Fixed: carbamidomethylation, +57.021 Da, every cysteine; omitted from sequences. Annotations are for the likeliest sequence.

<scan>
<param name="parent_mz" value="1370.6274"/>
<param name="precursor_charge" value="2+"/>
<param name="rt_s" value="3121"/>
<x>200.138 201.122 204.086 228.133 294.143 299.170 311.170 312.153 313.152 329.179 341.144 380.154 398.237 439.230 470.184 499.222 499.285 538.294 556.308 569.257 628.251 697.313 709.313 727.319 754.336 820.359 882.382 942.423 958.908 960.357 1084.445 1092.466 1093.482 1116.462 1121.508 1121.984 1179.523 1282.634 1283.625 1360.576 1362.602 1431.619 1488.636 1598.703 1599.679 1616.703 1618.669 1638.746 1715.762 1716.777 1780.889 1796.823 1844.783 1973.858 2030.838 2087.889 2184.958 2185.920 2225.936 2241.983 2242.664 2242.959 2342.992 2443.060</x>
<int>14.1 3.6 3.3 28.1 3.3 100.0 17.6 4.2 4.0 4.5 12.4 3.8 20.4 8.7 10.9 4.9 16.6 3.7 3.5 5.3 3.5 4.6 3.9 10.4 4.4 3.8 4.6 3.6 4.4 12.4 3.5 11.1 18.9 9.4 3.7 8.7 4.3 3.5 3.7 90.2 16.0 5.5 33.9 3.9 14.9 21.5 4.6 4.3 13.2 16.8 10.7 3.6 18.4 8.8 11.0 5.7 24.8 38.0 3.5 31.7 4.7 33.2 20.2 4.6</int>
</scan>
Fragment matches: 960.36: y8, 1116.46: y9, 1360.58: y11, 1431.62: y12, 1488.64: y13, 1616.70: y14, 1715.76: y15, 1844.78: y16, 1973.86: y17, 2030.84: y18, 2087.89: y19, 2184.96: y20, 2241.98: y21, 1121.51: y21++, 2342.99: y22, 299.17: b3, 398.24: b4, 499.29: b5, 556.31: b6, 1780.89: b18, 1598.70: y14-H2O, 1599.68: y14-NH3, 1084.45: y20-NH3++, 538.29: b6-H2O, 200.14: internal VQ-CO, 201.12: internal VT, 228.13: internal VQ, 311.17: internal QVT-H2O, 313.15: internal TGPG, 329.18: internal QVT, 341.14: internal PGGE, 470.18: internal PGGEE, 569.26: internal PGGEEV, 1716.78: y15 M+1
Best hit: AVQVTGPGGEEVQGAPFRPSNDYDSY
Estimated probability: 0.99
Formula: C119H174N32O43; Error: -0.4 ppm; From protein: CSD domain-containing protein (PTTT1_LOCUS41970, A0A8J9X8C8); Position in protein: 66-91; Protein's organism: Phaeodactylum tricornutum; Order not shown by the fragments: A1-Q3, P16-F17, P19-Y26

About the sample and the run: The sample was taken from Phaeodactylum tricornutum. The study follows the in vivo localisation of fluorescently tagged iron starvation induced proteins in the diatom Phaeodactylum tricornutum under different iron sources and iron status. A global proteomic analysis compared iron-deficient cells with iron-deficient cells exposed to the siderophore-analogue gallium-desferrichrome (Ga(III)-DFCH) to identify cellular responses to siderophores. Conditions of this sample: material: cells. For digestion, trypsin was used. These spectra were measured on Q Exactive Plus.